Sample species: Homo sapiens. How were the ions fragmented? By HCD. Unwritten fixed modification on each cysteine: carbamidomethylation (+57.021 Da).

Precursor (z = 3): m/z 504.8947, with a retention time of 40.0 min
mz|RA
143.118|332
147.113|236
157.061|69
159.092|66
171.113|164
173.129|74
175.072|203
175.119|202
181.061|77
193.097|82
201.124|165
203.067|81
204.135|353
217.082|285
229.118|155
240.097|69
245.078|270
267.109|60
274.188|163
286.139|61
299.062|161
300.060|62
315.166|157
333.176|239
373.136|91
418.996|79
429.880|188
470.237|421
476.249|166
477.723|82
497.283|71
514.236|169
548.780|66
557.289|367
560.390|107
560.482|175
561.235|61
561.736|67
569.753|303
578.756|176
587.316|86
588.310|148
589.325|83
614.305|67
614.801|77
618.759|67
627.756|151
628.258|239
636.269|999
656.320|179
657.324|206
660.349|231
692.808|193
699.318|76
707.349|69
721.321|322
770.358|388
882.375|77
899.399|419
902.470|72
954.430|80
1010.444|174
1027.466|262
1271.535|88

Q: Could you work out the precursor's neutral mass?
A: Neutral mass = 3 × (m/z − 1.00728) = 1511.662 Da.

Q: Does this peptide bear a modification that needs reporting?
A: No, there is none to report.

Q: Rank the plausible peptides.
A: AGIDEQENWHEGK [99%]

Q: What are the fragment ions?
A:
int GI-CO 143.118
y1 147.113
imm. W 159.092
int GI 171.113
int ID-CO 201.124
y2 204.135
int DE-CO 217.082
int ID 229.118
int DE 245.078
int HE 267.109
int GID 286.139
y3-H2O 315.166
y3 333.176
int DEQ 373.136
y4 470.237
y8²⁺ 514.236
y9-H2O²⁺ 569.753
y9²⁺ 578.756
y10-NH3²⁺ 627.756
y10²⁺ 636.269
y5 656.320
y11²⁺ 692.808
y12²⁺ 721.321
y6 770.358
y7-NH3 882.375
y7 899.399
y8-NH3 1010.444
y8 1027.466
y10 1271.535